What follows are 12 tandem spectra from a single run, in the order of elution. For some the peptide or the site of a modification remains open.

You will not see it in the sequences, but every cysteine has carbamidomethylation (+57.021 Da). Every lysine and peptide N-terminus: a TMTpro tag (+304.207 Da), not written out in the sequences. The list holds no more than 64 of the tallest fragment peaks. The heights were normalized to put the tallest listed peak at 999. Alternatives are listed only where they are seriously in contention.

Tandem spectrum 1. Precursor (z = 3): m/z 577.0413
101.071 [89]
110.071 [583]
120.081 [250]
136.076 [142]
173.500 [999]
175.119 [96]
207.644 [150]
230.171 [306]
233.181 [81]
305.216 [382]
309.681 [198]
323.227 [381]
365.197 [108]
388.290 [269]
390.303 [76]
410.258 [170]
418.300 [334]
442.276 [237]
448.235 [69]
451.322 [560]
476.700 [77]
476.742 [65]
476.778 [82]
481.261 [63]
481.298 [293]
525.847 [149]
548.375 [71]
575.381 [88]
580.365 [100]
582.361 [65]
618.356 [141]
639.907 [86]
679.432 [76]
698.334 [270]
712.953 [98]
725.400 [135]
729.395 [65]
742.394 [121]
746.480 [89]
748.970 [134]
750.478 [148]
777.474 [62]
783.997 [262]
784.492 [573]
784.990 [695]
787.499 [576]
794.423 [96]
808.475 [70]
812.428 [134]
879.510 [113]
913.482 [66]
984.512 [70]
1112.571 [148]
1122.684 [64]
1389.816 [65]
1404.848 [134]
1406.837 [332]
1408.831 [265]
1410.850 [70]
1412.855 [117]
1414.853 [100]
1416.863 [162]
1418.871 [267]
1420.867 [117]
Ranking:
#1 LKAEVEK - 90%
Theoretical neutral mass: 1728.0967 Da | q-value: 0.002 | Observed mass: 1728.102 Da
Assignments:
| m/z | ion |
|---|---|
| 305.216 | tag ion |
| 390.303 | a1 |
| 418.300 | b1 |
| 451.322 | y1 |
| 525.847 | b4++ |
| 575.381 | b5++ |
| 580.365 | y2 |
| 639.907 | b6++ |
| 679.432 | y3 |
| 808.475 | y4 |
| 879.510 | y5 |

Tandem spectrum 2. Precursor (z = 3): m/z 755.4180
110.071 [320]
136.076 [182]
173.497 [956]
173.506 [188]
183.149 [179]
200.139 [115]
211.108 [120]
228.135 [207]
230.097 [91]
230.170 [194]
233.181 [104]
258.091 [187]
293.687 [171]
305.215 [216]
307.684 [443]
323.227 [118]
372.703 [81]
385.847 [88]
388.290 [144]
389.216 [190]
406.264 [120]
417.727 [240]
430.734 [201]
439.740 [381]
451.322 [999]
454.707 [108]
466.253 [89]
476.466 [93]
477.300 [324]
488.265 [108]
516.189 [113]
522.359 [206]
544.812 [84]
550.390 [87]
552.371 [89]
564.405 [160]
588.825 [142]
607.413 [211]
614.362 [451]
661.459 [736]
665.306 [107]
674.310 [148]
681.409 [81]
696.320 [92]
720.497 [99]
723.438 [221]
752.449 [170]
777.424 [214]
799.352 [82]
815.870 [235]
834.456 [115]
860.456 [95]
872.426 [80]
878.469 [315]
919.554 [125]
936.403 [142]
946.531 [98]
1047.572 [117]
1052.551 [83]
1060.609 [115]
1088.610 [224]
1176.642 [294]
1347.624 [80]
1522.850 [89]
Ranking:
#1 TAHYTPLPCGSNPLK - 99%
Theoretical neutral mass: 2263.2280 Da | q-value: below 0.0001 | Organism: Mus musculus | Observed mass: 2263.232 Da
Assignments:
| m/z | ion |
|---|---|
| 110.071 | imm(H) |
| 136.076 | imm(Y) |
| 230.097 | internal PC-CO |
| 258.091 | internal PC |
| 305.215 | tag ion |
| 307.684 | b3++ |
| 389.216 | b4++ |
| 406.264 | b1 |
| 430.734 | b5-H2O++ |
| 439.740 | b5++ |
| 451.322 | y1 |
| 477.300 | b2 |
| 488.265 | b6++ |
| 516.189 | internal PCGSN |
| 544.812 | b7++ |
| 564.405 | y2 |
| 588.825 | y8++ |
| 614.362 | b3 |
| 661.459 | y3 |
| 777.424 | b4 |
| 860.456 | b5-H2O |
| 878.469 | b5 |
| 919.554 | y6 |
| 1060.609 | a7 |
| 1088.610 | b7 |
| 1176.642 | y8 |

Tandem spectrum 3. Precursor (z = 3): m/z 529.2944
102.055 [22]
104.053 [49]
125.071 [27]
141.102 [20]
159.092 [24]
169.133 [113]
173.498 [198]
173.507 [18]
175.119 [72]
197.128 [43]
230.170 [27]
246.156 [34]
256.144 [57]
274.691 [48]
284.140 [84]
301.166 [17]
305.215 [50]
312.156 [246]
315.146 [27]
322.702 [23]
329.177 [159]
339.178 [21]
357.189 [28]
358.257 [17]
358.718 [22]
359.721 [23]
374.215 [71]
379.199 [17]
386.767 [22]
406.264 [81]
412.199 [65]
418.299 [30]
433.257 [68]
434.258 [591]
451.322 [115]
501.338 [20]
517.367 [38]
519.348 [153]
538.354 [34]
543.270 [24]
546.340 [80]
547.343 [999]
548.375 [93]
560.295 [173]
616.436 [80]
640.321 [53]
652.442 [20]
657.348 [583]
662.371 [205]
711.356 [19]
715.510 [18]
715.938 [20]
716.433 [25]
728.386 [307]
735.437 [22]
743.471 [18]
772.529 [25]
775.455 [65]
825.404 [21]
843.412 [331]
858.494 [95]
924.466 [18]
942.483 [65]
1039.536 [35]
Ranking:
#1 EIPVDAPWQAR - 99%
Theoretical neutral mass: 1584.8585 Da | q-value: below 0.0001 | Organism: Mus musculus | Observed mass: 1584.861 Da
Assignments:
| m/z | ion |
|---|---|
| 102.055 | imm(E) |
| 159.092 | imm(W) |
| 169.133 | internal PV-CO |
| 175.119 | y1 |
| 197.128 | internal PV |
| 246.156 | y2 |
| 256.144 | internal PW-CO |
| 284.140 | internal PW |
| 305.215 | tag ion |
| 312.156 | internal PVD |
| 315.146 | internal WQ |
| 329.177 | y5++ |
| 357.189 | y3-NH3 |
| 374.215 | y3 |
| 406.264 | a1 |
| 412.199 | internal PWQ |
| 434.258 | b1 |
| 519.348 | a2 |
| 543.270 | y4-NH3 |
| 547.343 | b2 |
| 560.295 | y4 |
| 640.321 | y5-NH3 |
| 657.348 | y5 |
| 711.356 | y6-NH3 |
| 728.386 | y6 |
| 743.471 | b4 |
| 825.404 | y7-H2O |
| 843.412 | y7 |
| 858.494 | b5 |
| 924.466 | y8-H2O |
| 942.483 | y8 |
| 1039.536 | y9 |

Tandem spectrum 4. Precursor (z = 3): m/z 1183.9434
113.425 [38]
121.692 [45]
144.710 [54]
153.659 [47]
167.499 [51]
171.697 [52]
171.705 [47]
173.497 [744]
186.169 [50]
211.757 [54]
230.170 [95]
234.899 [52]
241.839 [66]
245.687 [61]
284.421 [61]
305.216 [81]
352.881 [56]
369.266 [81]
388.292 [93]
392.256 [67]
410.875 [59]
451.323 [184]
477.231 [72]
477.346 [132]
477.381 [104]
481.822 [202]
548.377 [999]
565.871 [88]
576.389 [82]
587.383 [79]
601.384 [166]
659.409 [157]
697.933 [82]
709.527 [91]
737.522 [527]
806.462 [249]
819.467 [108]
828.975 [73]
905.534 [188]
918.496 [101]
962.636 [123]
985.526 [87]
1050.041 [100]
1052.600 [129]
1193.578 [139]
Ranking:
#1 KPQPAAGYTDSEDEGDDLFVEEPK - 90%
Theoretical neutral mass: 3548.7980 Da | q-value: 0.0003 | Organism: Mus musculus | Observed mass: 3548.808 Da
Assignments:
| m/z | ion |
|---|---|
| 305.216 | tag ion |
| 369.266 | b1++ |
| 451.323 | y1 |
| 481.822 | b3++ |
| 548.377 | y2 |
| 565.871 | b5++ |
| 601.384 | b6++ |
| 659.409 | y3-H2O |
| 709.527 | a1 |
| 737.522 | b1 |
| 806.462 | y4 |
| 819.467 | b10++ |
| 905.534 | y5 |
| 918.496 | b12-H2O++ |
| 962.636 | b3 |
| 1052.600 | y6 |

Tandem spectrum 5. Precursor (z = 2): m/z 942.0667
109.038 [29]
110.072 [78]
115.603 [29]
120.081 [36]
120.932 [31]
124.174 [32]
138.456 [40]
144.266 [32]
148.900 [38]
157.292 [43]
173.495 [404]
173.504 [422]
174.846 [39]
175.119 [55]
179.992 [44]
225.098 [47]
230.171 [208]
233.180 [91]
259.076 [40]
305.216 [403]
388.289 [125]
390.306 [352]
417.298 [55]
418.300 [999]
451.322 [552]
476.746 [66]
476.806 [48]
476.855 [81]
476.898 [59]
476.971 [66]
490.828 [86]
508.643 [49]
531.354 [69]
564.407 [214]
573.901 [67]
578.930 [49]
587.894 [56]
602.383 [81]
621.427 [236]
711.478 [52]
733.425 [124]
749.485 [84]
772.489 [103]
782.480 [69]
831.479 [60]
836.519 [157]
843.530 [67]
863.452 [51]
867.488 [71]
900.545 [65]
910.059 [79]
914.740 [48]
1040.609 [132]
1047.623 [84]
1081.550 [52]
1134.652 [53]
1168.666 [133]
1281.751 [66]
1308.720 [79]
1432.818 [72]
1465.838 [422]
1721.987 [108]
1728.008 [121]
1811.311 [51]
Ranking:
#1 LPSLGAGFSQGLK - 99%
Theoretical neutral mass: 1882.1173 Da | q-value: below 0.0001 | Organism: Mus musculus | Observed mass: 1882.119 Da
Assignments:
| m/z | ion |
|---|---|
| 120.081 | imm(F) |
| 305.216 | tag ion |
| 390.306 | a1 |
| 418.300 | b1 |
| 451.322 | y1 |
| 564.407 | y2 |
| 602.383 | b3 |
| 621.427 | y3 |
| 733.425 | y12++ |
| 749.485 | y4 |
| 772.489 | b5 |
| 836.519 | y5 |
| 843.530 | b6 |
| 900.545 | b7 |
| 1040.609 | y7 |
| 1047.623 | b8 |
| 1134.652 | b9 |
| 1168.666 | y9 |
| 1281.751 | y10 |
| 1432.818 | b12 |
| 1465.838 | y12 |

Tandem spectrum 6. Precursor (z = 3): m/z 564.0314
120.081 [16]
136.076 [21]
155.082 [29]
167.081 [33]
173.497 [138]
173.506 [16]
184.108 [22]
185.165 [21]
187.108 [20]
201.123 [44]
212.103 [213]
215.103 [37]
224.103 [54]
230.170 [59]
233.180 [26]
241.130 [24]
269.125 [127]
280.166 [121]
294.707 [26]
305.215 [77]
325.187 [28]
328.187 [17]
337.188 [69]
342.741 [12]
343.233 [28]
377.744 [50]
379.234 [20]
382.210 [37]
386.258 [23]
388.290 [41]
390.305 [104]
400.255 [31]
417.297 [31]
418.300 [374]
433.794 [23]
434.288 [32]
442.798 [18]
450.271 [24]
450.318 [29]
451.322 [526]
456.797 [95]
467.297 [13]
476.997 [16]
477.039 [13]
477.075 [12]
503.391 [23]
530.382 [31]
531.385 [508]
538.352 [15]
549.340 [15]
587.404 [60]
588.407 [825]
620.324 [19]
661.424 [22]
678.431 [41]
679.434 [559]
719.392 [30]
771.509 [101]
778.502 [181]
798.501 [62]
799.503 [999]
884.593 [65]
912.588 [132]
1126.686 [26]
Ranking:
#1 LLGPNIVDLK - 99%
Theoretical neutral mass: 1689.0686 Da | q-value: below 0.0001 | Organism: Mus musculus | Observed mass: 1689.072 Da
Assignments:
| m/z | ion |
|---|---|
| 155.082 | internal GP |
| 184.108 | internal PN-CO |
| 187.108 | internal VD-CO |
| 212.103 | internal PN |
| 215.103 | internal VD |
| 269.125 | internal GPN |
| 305.215 | tag ion |
| 325.187 | internal PNI |
| 328.187 | internal IVD |
| 382.210 | internal LGPN |
| 390.305 | a1 |
| 418.300 | b1 |
| 451.322 | y1 |
| 503.391 | a2 |
| 531.385 | b2 |
| 588.407 | b3 |
| 661.424 | y3-H2O |
| 679.434 | y3 |
| 771.509 | a5 |
| 778.502 | y4 |
| 799.503 | b5 |
| 884.593 | a6 |
| 912.588 | b6 |
| 1126.686 | b8 |

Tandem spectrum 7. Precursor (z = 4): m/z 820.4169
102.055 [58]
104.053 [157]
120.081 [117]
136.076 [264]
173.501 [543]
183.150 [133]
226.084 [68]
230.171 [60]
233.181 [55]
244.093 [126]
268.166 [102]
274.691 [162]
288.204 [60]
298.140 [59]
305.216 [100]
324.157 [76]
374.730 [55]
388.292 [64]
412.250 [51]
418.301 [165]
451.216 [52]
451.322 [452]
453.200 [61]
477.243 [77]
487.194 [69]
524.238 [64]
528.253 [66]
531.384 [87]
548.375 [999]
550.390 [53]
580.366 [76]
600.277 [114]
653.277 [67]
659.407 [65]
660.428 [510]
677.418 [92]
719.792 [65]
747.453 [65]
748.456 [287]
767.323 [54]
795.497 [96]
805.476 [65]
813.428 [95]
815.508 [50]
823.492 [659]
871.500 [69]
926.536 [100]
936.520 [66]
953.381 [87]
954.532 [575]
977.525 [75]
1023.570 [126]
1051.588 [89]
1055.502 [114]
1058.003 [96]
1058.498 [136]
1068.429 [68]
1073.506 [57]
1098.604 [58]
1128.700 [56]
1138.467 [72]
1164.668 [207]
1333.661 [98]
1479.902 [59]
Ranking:
#1 LLEYMPLPPEEAENGENAGNEEPK - 90%
Theoretical neutral mass: 3277.6310 Da | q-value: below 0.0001 | Organism: Mus musculus | Observed mass: 3277.638 Da
Assignments:
| m/z | ion |
|---|---|
| 102.055 | imm(E) |
| 104.053 | imm(M) |
| 136.076 | imm(Y) |
| 226.084 | internal EN-H2O |
| 244.093 | internal EN |
| 274.691 | y2++ |
| 305.216 | tag ion |
| 324.157 | internal PPE |
| 418.301 | b1 |
| 451.322 | y1 |
| 453.200 | internal PPEE |
| 524.238 | internal PPEEA |
| 531.384 | b2 |
| 548.375 | y2 |
| 653.277 | internal PPEEAE |
| 659.407 | y3-H2O |
| 660.428 | b3 |
| 677.418 | y3 |
| 795.497 | a4 |
| 805.476 | b4-H2O |
| 823.492 | b4 |
| 926.536 | a5 |
| 936.520 | b5-H2O |
| 954.532 | b5 |
| 977.525 | y6 |
| 1051.588 | b6 |
| 1058.003 | y17++ |
| 1058.498 | y17++ isotope |
| 1164.668 | b7 |

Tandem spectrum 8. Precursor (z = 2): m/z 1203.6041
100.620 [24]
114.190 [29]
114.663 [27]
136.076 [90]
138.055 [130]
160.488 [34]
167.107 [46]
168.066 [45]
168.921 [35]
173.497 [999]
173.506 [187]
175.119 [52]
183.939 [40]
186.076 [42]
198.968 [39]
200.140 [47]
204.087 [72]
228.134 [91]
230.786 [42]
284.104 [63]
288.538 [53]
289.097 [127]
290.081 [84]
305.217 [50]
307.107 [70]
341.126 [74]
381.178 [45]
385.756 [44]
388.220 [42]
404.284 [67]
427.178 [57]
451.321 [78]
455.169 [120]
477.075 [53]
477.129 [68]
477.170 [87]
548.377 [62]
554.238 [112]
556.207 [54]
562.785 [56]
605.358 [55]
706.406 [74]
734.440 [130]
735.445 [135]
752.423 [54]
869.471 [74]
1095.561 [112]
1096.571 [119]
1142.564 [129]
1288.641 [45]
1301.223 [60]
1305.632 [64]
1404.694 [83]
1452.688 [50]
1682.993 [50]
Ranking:
#1 VSNTYGTDYVQNLNLLQC - 90%
Theoretical neutral mass: 2405.1858 Da | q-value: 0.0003 | Observed mass: 2405.194 Da
Assignments:
| m/z | ion |
|---|---|
| 136.076 | imm(Y) |
| 289.097 | y2-H2O |
| 290.081 | y2-NH3 |
| 305.217 | tag ion |
| 307.107 | y2 |
| 404.284 | b1 |
| 605.358 | b3 |
| 706.406 | b4 |
| 869.471 | b5 |
| 1142.564 | b8 |
| 1305.632 | b9 |
| 1404.694 | b10 |

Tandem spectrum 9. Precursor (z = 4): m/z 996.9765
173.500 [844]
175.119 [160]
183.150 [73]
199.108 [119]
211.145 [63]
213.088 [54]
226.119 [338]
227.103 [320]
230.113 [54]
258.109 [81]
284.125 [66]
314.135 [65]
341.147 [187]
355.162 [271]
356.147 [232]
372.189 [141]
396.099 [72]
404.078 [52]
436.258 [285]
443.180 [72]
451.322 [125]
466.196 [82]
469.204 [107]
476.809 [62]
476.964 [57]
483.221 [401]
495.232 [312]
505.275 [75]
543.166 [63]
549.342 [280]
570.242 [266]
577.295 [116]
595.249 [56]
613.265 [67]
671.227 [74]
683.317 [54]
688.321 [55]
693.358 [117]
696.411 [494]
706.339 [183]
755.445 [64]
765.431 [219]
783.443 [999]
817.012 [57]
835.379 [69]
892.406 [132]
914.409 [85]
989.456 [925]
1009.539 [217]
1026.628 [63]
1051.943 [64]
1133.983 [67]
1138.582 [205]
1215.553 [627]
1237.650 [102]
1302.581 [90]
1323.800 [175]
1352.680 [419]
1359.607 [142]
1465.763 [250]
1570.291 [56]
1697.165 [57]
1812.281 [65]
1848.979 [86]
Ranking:
#1 MLFSPEEVDLPQEQPLPDQQGSPEPGEESLSDR - 99%
Theoretical neutral mass: 3983.8907 Da | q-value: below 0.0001 | Organism: Mus musculus | Observed mass: 3983.877 Da
Assignments:
| m/z | ion |
|---|---|
| 175.119 | y1 |
| 183.150 | internal LP-CO |
| 199.108 | internal PE-CO |
| 211.145 | internal LP |
| 213.088 | internal PD |
| 226.119 | internal PQ |
| 227.103 | internal PE |
| 230.113 | internal QE-CO |
| 258.109 | internal QE |
| 284.125 | internal EPG |
| 314.135 | internal SPE |
| 341.147 | internal PDQ |
| 355.162 | internal PQE |
| 356.147 | internal PEE |
| 436.258 | b1 |
| 443.180 | internal SPEE |
| 469.204 | internal PDQQ |
| 483.221 | internal PQEQ |
| 495.232 | y9++ |
| 549.342 | b2 |
| 570.242 | internal PEEVD |
| 577.295 | y5 |
| 693.358 | internal PQEQPL |
| 696.411 | b3 |
| 706.339 | y6 |
| 755.445 | a4 |
| 765.431 | b4-H2O |
| 783.443 | b4 |
| 835.379 | y7 |
| 892.406 | y8 |
| 914.409 | y17++ |
| 989.456 | y9 |
| 1009.539 | b6 |
| 1138.582 | b7 |
| 1215.553 | y11 |
| 1237.650 | b8 |
| 1302.581 | y12 |
| 1352.680 | b9 |
| 1359.607 | y13 |
| 1465.763 | b10 |

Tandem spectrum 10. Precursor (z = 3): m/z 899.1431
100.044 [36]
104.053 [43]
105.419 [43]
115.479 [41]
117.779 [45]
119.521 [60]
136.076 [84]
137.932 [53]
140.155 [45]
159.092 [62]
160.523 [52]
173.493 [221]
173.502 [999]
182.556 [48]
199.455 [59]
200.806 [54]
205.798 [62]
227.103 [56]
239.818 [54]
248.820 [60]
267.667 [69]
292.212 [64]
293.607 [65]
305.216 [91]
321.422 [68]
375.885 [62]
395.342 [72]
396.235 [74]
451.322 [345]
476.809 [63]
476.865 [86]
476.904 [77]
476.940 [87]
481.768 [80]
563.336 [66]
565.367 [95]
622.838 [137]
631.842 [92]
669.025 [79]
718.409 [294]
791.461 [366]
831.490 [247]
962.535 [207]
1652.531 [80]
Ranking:
#1 NIADLMTQAGVEELDPENK - 90%
Theoretical neutral mass: 2694.4031 Da | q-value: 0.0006 | Organism: Mus musculus | Observed mass: 2694.407 Da
Assignments:
| m/z | ion |
|---|---|
| 104.053 | imm(M) |
| 305.216 | tag ion |
| 396.235 | y4++ |
| 451.322 | y1 |
| 565.367 | y2 |
| 718.409 | b4 |
| 791.461 | y4 |
| 831.490 | b5 |
| 962.535 | b6 |

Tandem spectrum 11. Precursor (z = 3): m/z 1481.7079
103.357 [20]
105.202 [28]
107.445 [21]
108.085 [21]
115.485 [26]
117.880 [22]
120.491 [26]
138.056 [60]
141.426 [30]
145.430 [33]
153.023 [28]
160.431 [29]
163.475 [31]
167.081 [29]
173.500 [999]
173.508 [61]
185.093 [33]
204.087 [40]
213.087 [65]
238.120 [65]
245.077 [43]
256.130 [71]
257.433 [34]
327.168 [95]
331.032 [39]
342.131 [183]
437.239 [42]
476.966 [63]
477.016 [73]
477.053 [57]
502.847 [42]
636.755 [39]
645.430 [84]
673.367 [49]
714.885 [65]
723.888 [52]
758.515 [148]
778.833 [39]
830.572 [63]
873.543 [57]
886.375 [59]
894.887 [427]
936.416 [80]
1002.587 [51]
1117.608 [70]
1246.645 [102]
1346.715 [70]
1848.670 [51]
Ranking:
#1 LGLGIDEDEVTAEEPSAAVPDEIPPLEGDEDASRMEEVD - 60%
#2 something else - 40%
Observed mass: 4442.102 Da
Assignments:
| m/z | ion |
|---|---|
| 238.120 | internal PSA-H2O |
| 256.130 | internal PSA |
| 327.168 | internal PSAA |
| 342.131 | internal PDE |
| 437.239 | internal EIPP |
| 645.430 | b4 |
| 758.515 | b5 |
| 873.543 | b6 |
| 886.375 | y16-NH3++ |
| 894.887 | y16++ |
| 936.416 | y8 |
| 1002.587 | b7 |
| 1117.608 | b8 |

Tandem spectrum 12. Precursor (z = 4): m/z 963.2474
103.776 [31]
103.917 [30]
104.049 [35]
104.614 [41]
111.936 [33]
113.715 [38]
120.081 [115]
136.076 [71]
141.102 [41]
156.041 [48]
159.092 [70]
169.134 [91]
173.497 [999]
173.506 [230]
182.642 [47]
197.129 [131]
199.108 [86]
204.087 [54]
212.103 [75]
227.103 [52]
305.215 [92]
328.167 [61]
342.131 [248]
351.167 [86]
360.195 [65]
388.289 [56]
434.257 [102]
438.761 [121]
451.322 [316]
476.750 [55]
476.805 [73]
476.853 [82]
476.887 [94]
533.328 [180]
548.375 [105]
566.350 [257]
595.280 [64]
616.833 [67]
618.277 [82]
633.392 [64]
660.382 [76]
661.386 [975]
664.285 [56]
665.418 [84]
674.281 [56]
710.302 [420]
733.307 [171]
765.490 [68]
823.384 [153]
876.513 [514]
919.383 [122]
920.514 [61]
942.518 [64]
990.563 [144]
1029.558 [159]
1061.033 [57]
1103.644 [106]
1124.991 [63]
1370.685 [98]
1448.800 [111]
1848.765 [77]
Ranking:
#1 EVQPPSSPEDIPVYEEDWPTFLNPNVDK - 90%
Theoretical neutral mass: 3848.9282 Da | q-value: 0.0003 | Observed mass: 3848.960 Da
Assignments:
| m/z | ion |
|---|---|
| 120.081 | imm(F) |
| 136.076 | imm(Y) |
| 159.092 | imm(W) |
| 169.134 | internal PV-CO |
| 197.129 | internal PV |
| 199.108 | internal PT |
| 212.103 | internal NP |
| 227.103 | internal PE |
| 305.215 | tag ion |
| 342.131 | internal PED |
| 360.195 | internal PVY |
| 434.257 | b1 |
| 438.761 | y5++ |
| 451.322 | y1 |
| 533.328 | b2 |
| 566.350 | y2 |
| 618.277 | internal PVYEE |
| 633.392 | a3 |
| 661.386 | b3 |
| 665.418 | y3 |
| 733.307 | internal PVYEED |
| 876.513 | y5 |
| 942.518 | b6 |
| 990.563 | y6 |
| 1029.558 | b7 |
| 1103.644 | y7 |
| 1370.685 | b10 |
| 1448.800 | y10 |

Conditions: Derived from Mus musculus. The study tests whether the microbial metabolite imidazole propionate (ImP) drives atherosclerosis through the imidazoline-1 receptor in myeloid cells. Mouse bone marrow-derived macrophages and embryonic fibroblasts were treated in vitro with or without ImP (10 µM), with or without the receptor antagonist AGN192403, for 3 h, then analysed by proteomics and phosphoproteomics. The proteins were cleaved with trypsin. The mass spectrometer used was Orbitrap Fusion, with HCD as the fragmentation method.